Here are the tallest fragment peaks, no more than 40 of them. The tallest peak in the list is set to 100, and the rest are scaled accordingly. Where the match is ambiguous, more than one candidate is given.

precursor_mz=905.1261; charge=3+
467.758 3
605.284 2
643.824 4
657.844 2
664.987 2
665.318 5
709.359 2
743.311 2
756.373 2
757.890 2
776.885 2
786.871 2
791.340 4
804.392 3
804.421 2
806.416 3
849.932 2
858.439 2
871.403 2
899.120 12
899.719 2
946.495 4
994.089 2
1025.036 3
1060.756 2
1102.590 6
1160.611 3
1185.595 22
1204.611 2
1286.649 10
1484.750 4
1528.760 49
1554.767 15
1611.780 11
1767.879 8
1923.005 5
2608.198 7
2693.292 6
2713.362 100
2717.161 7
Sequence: not identified
Precursor neutral mass: 2712.356 Da

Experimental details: Enzyme: trypsin.